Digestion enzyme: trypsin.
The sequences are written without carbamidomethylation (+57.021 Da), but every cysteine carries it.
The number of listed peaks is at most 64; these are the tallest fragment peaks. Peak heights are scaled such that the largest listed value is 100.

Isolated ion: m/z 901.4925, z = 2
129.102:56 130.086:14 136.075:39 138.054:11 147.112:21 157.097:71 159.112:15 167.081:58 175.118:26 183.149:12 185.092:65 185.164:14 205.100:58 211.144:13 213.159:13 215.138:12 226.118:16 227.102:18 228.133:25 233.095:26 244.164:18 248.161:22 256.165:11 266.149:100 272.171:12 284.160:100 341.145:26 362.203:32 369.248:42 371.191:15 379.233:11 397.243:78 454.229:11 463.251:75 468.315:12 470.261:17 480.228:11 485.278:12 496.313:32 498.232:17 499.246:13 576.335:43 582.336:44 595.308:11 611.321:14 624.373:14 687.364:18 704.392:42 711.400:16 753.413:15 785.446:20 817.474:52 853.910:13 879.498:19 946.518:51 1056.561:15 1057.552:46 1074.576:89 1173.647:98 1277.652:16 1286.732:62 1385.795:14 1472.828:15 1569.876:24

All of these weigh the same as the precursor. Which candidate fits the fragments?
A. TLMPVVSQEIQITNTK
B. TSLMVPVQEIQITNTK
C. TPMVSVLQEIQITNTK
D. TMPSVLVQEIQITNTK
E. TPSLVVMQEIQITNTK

D

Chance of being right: 99%
Explained peaks: 129.102: y1-H2O | 130.086: y1-NH3 | 147.112: y1 | 157.097: PS-CO internal | 167.081: PS-H2O internal | 185.092: PS internal | 185.164: VL-CO internal | 205.100: a2 | 213.159: VL internal | 215.138: IT internal | 228.133: VQ internal | 233.095: b2 | 248.161: y2 | 266.149: PSV-H2O internal | 284.160: PSV internal | 362.203: y3 | 371.191: QEI internal | 397.243: PSVL internal | 463.251: y4 | 470.261: LVQE internal | 496.313: PSVLV internal | 498.232: b5-H2O | 499.246: QEIQ internal | 576.335: y5 | 611.321: b6-H2O | 624.373: PSVLVQ internal | 687.364: y6-NH3 | 704.392: y6 | 785.446: y14(2+) | 817.474: y7 | 946.518: y8 | 1056.561: y9-H2O | 1057.552: y9-NH3 | 1074.576: y9 | 1173.647: y10 | 1286.732: y11 | 1385.795: y12 | 1472.828: y13 | 1569.876: y14